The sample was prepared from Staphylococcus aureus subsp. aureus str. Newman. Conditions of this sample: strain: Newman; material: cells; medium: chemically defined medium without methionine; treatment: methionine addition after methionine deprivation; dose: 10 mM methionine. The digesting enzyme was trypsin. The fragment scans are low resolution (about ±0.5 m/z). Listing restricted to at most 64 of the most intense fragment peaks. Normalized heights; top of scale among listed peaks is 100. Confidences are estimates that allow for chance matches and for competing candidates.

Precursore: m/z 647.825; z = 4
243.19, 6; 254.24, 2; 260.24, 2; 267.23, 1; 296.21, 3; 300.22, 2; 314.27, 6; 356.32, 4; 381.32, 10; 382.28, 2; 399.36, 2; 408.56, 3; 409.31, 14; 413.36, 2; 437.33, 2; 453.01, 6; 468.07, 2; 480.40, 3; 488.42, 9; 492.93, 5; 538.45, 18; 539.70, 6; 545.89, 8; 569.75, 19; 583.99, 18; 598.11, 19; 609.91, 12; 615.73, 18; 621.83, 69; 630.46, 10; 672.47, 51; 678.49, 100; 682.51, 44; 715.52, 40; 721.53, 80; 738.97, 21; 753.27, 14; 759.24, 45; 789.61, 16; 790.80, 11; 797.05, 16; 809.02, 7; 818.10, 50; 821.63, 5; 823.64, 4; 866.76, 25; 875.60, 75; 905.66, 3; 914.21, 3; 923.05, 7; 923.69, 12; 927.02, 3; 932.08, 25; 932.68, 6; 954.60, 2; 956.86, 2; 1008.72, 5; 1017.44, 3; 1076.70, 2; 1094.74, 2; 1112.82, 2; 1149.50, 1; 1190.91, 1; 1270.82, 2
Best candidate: EALLEGLLDGTIDC(cam)IATDHAPHAR (prob. 99%)
Chemical formula: C110H178N32O38S
Calculated monoisotopic mass: 2587.2701 Da
Explained intensity: 69%
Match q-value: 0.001
Organism: Staphylococcus aureus
Precursor neutral mass: 2587.271 Da
Order taken from the database: E1-A2, G6-L7, D13-I15, T17-A20, P21-R24
Ion assignments: 296.21 [b(3)-H2O], 314.27 [b(3)], 409.31 [b(4)-H2O], 453.01 [y(8) 2+], 480.40 [y(4)], 488.42 [y(9) 2+], 545.89 [y(15) 3+], 583.99 [y(16) 3+], 621.83 [y(17) 3+], 678.49 [y(19) 3+], 682.51 [y(12) 2+], 721.53 [y(20) 3+], 738.97 [y(13) 2+], 753.27 [y(21)-H2O 3+], 759.24 [y(21) 3+], 789.61 [y(14) 2+], 797.05 [y(22) 3+], 809.02 [y(15)-H2O 2+], 818.10 [y(15) 2+], 821.63 [b(8)-H2O], 866.76 [y(16)-H2O 2+ or y(16)-NH3 2+], 875.60 [y(16) 2+], 923.05 [y(17)-H2O 2+], 932.08 [y(17) 2+], 954.60 [b(9)]